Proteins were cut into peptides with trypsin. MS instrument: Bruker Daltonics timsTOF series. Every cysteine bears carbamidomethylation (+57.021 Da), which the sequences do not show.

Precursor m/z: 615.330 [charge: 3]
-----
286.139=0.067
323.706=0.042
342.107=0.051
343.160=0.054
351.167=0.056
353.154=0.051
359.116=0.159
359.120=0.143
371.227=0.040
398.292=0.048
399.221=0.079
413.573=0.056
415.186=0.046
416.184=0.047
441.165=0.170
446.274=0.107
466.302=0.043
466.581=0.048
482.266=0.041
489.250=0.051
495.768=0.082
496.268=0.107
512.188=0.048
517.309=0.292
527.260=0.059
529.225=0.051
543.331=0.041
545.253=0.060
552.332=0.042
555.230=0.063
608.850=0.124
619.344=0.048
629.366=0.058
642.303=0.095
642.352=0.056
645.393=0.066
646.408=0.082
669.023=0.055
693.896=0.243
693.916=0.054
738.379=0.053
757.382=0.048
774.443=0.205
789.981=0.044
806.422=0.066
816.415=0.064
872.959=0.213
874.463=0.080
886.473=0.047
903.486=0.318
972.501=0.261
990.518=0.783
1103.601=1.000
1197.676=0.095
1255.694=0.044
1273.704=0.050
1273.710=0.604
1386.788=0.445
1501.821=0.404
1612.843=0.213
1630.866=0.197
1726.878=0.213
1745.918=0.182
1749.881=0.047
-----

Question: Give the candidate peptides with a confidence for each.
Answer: VNEDLGLLSEEKASAIR [0.99]

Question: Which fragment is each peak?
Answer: y4 (446.274), y5 (517.309), y6 (645.393), y7 (774.443), y8 (903.486), y9 (990.518), y9^2+ (495.768), y10 (1103.601), y11^2+ (608.850), y12 (1273.710), y13 (1386.788), y13^2+ (693.896), y14 (1501.821), y15 (1630.866), y16^2+ (872.959), b3 (343.160), y8-NH3 (886.473), y9-H2O (972.501), y12-H2O (1255.694), y15-H2O (1612.843), y16-H2O (1726.878), b4-NH3 (441.165), internal-DLG (286.139), internal-NED (359.120), internal-GLLS (371.227), internal-DLGL (399.221)

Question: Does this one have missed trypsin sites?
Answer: The missed-cleavage count is 1, with no cut after K12.